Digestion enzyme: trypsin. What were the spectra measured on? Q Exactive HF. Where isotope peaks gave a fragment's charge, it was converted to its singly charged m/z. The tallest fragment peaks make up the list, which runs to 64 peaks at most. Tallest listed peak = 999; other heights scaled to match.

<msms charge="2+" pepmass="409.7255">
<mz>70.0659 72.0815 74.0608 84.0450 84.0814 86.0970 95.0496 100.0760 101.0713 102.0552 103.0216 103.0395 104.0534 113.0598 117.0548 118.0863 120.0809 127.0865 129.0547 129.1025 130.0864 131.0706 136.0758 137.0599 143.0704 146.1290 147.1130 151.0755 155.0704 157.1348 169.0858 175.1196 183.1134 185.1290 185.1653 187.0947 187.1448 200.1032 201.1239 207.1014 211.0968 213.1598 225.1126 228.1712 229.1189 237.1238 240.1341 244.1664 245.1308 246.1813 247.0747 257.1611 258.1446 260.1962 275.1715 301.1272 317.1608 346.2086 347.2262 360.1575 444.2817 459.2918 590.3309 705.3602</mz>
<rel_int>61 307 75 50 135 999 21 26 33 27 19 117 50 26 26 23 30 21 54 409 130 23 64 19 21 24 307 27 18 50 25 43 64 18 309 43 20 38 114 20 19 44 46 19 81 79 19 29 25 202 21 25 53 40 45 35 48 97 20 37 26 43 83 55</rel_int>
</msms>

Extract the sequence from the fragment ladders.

The precursor at m/z 409.7255 with charge 2+ has a neutral mass of 817.436 Da.

From the C-terminus, the y series, with water plus one proton (19.018) as its origin:
y1 147.1130: +128.0952 = K
y2 275.1715: +128.0585 = Q
y3 346.2086: +71.0371 = A
y4 459.2918: +113.0832 = L/I
y5 590.3309: +131.0391 = M
y6 705.3602: +115.0293 = D
The last y ion falls 113.08 short of MH+, which corresponds to L/I

b fragments, read from the N-terminus, starting with one proton (1.007):
b2 229.1189: +228.1116 = a gap that could be D + L/I, or E + V, or M + P
b3 360.1575: +131.0386 = M

The match is the peptide LDMIAQK. Its calculated mass is 817.437 Da. These steps cannot tell L from I.

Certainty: 0.99
Matched peaks:
- 84.0450: imm Q-17
- 84.0814: imm K-17
- 86.0970: imm L/I
- 101.0713: imm Q
- 104.0534: imm M
- 129.1025: y1-18
- 130.0864: y1-17
- 147.1130: y1
- 157.1348: internal-IA-28
- 185.1290: internal-IA
- 200.1032: internal-AQ
- 201.1239: a2
- 229.1189: b2
- 245.1308: internal-MI
- 247.0747: internal-DM
- 257.1611: y2-18
- 258.1446: y2-17
- 275.1715: y2
- 346.2086: y3
- 360.1575: b3
- 459.2918: y4
- 590.3309: y5
- 705.3602: y6